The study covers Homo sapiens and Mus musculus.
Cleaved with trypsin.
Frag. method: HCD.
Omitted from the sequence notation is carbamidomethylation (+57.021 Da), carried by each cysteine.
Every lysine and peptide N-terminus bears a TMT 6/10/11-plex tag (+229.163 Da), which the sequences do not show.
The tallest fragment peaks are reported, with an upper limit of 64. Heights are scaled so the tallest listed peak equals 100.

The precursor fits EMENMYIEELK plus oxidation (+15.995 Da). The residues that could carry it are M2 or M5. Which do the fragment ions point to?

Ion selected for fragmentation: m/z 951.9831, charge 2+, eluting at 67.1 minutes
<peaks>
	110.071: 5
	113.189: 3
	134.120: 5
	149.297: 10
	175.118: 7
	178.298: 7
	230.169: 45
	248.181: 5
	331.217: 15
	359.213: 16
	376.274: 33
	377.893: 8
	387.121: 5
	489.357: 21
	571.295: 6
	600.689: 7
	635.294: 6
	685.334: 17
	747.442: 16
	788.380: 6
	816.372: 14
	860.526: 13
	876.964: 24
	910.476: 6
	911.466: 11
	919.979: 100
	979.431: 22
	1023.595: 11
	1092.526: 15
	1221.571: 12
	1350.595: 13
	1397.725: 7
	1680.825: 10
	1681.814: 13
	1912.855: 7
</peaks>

The answer is M2, corresponding to EM[+15.9949]ENMYIEELK. The fragment evidence, b3 at 635.294 and y9 at 1397.725, agrees with M2 but not with M5.

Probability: 98%
Peak assignments:
whole tag: 230.169
a1: 331.217
b1: 359.213
y1: 376.274
y2: 489.357
b3-CH4SO: 571.295
b3: 635.294
b4-CH4SO: 685.334
y4: 747.442
b5-CH4SO: 816.372
y5: 860.526
parent-CH4SO^2: 919.979
y6: 1023.595
b7-CH4SO: 1092.526
b8-CH4SO: 1221.571
y9: 1397.725